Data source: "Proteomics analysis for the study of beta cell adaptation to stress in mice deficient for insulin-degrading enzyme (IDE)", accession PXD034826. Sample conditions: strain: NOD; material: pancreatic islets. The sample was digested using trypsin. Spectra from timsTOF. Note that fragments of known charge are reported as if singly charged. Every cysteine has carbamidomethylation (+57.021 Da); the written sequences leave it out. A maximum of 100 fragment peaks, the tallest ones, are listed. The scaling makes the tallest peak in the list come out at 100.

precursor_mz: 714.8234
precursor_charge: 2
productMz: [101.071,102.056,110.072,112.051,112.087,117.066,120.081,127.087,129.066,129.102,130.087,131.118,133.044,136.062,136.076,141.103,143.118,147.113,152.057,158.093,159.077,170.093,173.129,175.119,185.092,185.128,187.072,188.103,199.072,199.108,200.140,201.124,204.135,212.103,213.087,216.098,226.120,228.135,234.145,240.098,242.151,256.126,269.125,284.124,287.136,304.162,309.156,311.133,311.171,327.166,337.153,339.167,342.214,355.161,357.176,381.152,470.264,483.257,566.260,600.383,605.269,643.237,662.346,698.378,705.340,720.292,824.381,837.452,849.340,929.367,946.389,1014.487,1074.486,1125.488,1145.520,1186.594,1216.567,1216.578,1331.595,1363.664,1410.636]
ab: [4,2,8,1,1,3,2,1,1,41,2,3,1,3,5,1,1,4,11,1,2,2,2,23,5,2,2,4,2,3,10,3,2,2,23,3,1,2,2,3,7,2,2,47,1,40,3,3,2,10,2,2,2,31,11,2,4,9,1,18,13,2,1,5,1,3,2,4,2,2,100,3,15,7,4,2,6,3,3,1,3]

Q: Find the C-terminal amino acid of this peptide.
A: Arginine, symbol R.

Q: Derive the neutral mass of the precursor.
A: A neutral mass of 1427.632 Da follows from (m/z − 1.00728) × 2.

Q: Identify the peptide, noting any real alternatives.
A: PDAAKPEDWDER
Estimated probability: 99%

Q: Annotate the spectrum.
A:
- 175.119: y1
- 304.162: y2
- 605.269: y4
- 720.292: y5
- 849.340: y6
- 946.389: y7
- 1074.486: y8
- 1145.520: y9
- 1216.567: y10
- 1331.595: y11
- 213.087: b2
- 284.124: b3
- 355.161: b4
- 483.257: b5
- 824.381: b8
- 1125.488: b10
- 158.093: y1-NH3
- 287.136: y2-NH3
- 929.367: y7-NH3
- 337.153: b4-H2O
- 185.092: a2
- 327.166: a4
- 159.077: DA-CO internal
- 187.072: DA internal
- 200.140: AK internal
- 643.237: PEDWD internal
- 102.056: immonium E
- 112.087: immonium R-NH3

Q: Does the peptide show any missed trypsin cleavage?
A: Zero missed sites.

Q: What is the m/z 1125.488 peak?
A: The peak at m/z 1125.488 comes from b10, that is, the first 10 residues (PDAAKPEDWD), charge 1+.

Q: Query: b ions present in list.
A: b2, b3, b4, b5, b8 and b10.

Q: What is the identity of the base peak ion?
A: That peak, m/z 946.389, is y7: the last 7 residues (PEDWDER), charge 1+.